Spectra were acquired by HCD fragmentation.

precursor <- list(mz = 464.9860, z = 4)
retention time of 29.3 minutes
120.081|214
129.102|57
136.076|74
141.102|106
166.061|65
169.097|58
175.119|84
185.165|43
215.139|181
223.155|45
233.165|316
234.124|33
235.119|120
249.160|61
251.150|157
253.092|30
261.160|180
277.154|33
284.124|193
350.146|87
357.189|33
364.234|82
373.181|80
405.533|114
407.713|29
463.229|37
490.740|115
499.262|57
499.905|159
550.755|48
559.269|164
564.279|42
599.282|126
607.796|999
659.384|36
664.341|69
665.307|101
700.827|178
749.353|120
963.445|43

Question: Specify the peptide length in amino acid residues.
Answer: It contains 15 residues.

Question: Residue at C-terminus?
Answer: Arginine, symbol R.

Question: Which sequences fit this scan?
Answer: {"FLVPADPHC(cam)RPTQYR": "99%"}

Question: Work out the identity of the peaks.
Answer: 607.80 y9^2, 233.17 a2, 120.08 imm F, 284.12 PAD internal, 261.16 b2, 700.83 y11^2, 559.27 y8^2, 499.91 y12^3, 599.28 y9-NH3^2, 235.12 PH internal, 749.35 y12^2, 490.74 y7^2, 405.53 y9^3, 141.10 PA-CO internal, 665.31 y10^2, 350.15 DPH internal, 175.12 y1, 373.18 y8^3, 136.08 imm Y, 664.34 y5, 169.10 PA internal, 550.76 y8-NH3^2, 963.45 y7-NH3

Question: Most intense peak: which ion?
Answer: m/z 607.796 represents y9^2, namely the last 9 residues (PHCRPTQYR), charge 2+.

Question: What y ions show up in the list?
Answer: y1, y5, y7, y8, y9, y10, y11 and y12.